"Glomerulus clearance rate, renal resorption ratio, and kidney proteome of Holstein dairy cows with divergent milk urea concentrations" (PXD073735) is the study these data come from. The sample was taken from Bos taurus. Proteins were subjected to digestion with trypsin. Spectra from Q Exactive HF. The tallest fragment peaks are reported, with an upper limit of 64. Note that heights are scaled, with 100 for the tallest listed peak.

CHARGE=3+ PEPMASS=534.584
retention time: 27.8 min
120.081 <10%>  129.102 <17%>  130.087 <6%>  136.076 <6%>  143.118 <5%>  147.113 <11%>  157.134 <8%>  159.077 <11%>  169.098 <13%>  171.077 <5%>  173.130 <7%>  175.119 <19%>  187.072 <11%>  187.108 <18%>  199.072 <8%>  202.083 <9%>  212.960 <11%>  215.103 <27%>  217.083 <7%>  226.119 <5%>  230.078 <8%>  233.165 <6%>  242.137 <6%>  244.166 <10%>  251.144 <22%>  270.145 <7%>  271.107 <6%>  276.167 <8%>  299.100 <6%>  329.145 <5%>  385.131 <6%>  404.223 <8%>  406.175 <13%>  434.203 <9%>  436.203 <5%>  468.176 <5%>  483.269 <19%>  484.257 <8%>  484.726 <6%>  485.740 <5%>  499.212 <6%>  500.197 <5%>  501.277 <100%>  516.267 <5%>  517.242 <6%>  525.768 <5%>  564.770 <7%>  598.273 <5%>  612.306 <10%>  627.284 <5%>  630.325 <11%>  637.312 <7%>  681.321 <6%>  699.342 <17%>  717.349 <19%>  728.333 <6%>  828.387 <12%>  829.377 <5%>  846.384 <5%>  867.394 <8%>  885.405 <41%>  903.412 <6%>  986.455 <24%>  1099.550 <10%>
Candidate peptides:
1. LC(+71.04)WPQGFSWNHR | 90%
Calculated mass: 1600.7358 Da | Share of listed intensity explained: 19% | Bonds covered: 5 of 11
Fragment ions: 120.08 immonium F, 175.12 y1, 564.77 y9++, 612.31 y4, 681.32 b5-H2O, 699.34 y5, 828.39 y6-H2O, 829.38 y6-NH3, 846.38 y6, 885.41 b7-H2O, 903.41 b7